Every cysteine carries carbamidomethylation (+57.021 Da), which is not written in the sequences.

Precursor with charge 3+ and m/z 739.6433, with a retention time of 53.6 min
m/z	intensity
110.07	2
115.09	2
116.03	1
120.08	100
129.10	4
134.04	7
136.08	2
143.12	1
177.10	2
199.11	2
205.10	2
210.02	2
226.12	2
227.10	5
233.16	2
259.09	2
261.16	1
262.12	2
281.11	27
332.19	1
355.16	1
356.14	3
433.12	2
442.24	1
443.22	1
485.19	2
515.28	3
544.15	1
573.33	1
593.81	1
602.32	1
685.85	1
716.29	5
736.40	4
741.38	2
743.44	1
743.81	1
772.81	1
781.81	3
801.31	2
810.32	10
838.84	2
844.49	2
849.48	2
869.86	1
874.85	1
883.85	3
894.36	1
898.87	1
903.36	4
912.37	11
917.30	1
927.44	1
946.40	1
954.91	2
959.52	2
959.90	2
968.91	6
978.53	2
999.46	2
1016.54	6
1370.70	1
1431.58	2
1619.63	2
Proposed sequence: KKEEPEEESDDDMGFGLFD
Estimated confidence: 99%
PTMs: none; Calculated mass: 2215.9103 Da; Precursor error: -1.0 ppm; Intensity explained: 80%; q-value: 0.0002; From protein: 60S acidic ribosomal protein P1 (C6SW63); Position in protein: 95-113; Residues the ladder does not order: P5-E6, S9-D12
What each peak is: 120.08 immonium F; 281.11 y2; 912.37 b16^2; 810.32 b14^2; 134.04 y1; 968.91 b17^2; 716.29 b12^2; 227.10 internal EP; 129.10 b2^2; 903.36 b16-H2O^2; 883.85 b15^2; 356.14 internal EEP; 781.81 b13^2; 515.28 b4; 999.46 b8; 262.12 internal GFG; 959.90 b17-H2O^2; 433.12 internal SDDD; 485.19 internal EEPE; 801.31 b14-H2O^2; 233.16 internal LF-CO; 199.11 internal EP-CO; 177.10 internal GF-CO; 741.38 b6; 205.10 internal GF; 1431.58 b12; 1619.63 b14; 259.09 internal EE; 116.03 y1-H2O; 874.85 b15-H2O^2; 261.16 internal LF

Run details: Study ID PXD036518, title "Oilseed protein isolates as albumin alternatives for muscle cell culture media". Digested with trypsin. Acquired on Orbitrap Exploris 480 with HCD.